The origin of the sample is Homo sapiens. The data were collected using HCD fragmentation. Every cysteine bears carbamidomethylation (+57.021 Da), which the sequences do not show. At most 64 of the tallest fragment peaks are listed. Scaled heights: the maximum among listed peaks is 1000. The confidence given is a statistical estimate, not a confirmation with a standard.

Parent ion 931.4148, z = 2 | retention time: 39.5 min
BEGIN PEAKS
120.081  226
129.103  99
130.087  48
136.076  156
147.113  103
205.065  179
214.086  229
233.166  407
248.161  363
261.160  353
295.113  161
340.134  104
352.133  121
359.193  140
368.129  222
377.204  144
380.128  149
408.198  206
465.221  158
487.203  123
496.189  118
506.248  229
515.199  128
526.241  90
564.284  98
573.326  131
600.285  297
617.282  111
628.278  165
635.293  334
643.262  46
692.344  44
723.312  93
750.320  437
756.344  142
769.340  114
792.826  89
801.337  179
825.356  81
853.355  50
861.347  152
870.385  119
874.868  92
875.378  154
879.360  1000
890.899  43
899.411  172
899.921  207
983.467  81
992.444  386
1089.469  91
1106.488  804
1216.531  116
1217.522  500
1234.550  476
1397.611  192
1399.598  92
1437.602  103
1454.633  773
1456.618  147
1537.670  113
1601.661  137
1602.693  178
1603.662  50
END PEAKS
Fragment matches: 120.08 imm(F), 129.10 y1-H2O, 130.09 y1-NH3, 136.08 imm(Y), 147.11 y1, 205.07 internal-M(ox)G, 233.17 a2, 248.16 y2, 261.16 b2, 295.11 internal-FM(ox), 352.13 internal-FM(ox)G, 359.19 y3-H2O, 368.13 internal-M(ox)GY, 377.20 y3, 408.20 b3, 465.22 b4, 487.20 internal-IEDE, 496.19 internal-M(ox)GYQ, 506.25 y4, 515.20 internal-FM(ox)GY, 564.28 b5-CH4SO, 600.29 a5, 617.28 y5-H2O, 628.28 b5, 635.29 y5, 692.34 b6-CH4SO, 750.32 y6, 756.34 b6, 769.34 y13-CH4SO++, 792.83 y13-NH3++, 801.34 y13++, 853.36 b7-NH3, 861.35 y7-H2O, 870.39 b7, 874.87 y14++, 875.38 y14++ 13C, 879.36 y7, 899.41 prec-CH4SO++, 983.47 b8, 992.44 y8, 1089.47 y9-NH3, 1106.49 y9, 1216.53 y10-H2O, 1217.52 y10-NH3, 1234.55 y10, 1397.61 y11, 1437.60 y12-NH3, 1454.63 y12, 1537.67 y13-CH4SO, 1601.66 y13
Possible identities:
  IFM(ox)GYQNIEDEEETK: firm, 99%
Chemical formula: C80H120N18O31S; Intensity explained: 87%; Cleavages seen: 14 of 14; Neutral mass: 1860.815 Da; Residues whose order the peaks leave open: none